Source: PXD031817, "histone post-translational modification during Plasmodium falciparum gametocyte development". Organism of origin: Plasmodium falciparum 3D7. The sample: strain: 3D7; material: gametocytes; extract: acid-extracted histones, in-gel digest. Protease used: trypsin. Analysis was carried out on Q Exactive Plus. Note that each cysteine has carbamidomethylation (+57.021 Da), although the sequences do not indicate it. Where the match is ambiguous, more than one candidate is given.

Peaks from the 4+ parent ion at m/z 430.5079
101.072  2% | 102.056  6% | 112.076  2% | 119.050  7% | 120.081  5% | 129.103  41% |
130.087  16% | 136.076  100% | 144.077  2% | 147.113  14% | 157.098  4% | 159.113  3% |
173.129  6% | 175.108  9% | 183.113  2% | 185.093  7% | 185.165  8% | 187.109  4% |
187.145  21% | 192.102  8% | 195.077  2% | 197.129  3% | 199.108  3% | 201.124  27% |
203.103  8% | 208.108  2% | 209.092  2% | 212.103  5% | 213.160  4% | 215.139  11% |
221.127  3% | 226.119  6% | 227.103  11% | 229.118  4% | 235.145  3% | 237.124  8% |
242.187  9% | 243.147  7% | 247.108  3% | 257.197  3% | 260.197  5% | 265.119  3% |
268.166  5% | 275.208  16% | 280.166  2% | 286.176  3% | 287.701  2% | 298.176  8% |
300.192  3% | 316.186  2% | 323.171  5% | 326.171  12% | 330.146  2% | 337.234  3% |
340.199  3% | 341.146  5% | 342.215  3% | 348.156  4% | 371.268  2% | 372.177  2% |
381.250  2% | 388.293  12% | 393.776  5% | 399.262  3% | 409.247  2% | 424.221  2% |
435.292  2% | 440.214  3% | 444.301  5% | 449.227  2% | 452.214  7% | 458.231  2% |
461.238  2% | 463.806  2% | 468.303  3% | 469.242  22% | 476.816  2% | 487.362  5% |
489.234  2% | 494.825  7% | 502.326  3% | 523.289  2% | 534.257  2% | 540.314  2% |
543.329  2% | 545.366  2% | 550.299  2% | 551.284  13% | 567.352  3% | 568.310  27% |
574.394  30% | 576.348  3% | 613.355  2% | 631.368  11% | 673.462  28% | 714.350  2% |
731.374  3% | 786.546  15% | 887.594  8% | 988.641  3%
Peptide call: KNPEVYTTLVSVIKK
Assignment confidence: very strong
Chemical formula: C79H135N19O23
Precursor mass error: +2.7 ppm
Backbone bonds with an ion: 13 of 14
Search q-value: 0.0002
From protein: Osmiophilic body protein G377 (PF3D7_1250100, Q8I4T3)
Precursor neutral mass: 1718.002 Da
Fragment ions:
102.056  E immonium
129.103  y1-H2O
130.087  y1-NH3
136.076  Y immonium
147.113  y1
159.113  int(VS-CO)
175.108  int(TT-CO)
185.093  int(TT-H2O)
185.165  int(LV-CO)
187.109  int(VS)
187.145  int(TL-CO)
197.129  int(TL-H2O)
199.108  int(PE-CO)
201.124  int(EV-CO)
203.103  int(TT)
209.092  int(PE-H2O)
212.103  int(NP)
213.160  int(LV)
215.139  int(TL)
226.119  b2-NH3
227.103  int(PE)
229.118  int(EV)
237.124  int(YT-CO)
242.187  int(IK)
243.147  b2
247.108  int(YT-H2O)
257.197  y2-H2O
265.119  int(YT)
268.166  int(VSV-H2O)
275.208  y2
286.176  int(VSV)
287.701  y5++
298.176  int(TTL-H2O)
300.192  int(LVS)
316.186  int(TTL)
323.171  b3-NH3
326.171  int(PEV)
337.234  y6++
340.199  b3
341.146  int(NPE)
371.268  y3-NH3
388.293  y3
393.776  y7++
399.262  int(LVSV)
435.292  y8-H2O++
440.214  int(NPEV)
444.301  y8++
452.214  b4-NH3
458.231  b8-H2O++
469.242  b4
487.362  y4
489.234  int(PEVY)
494.825  y9++
540.314  a5
550.299  b5-H2O
551.284  b5-NH3
567.352  y10-H2O++
568.310  b5
574.394  y5
673.462  y6
714.350  b6-NH3
731.374  b6
786.546  y7
887.594  y8
988.641  y9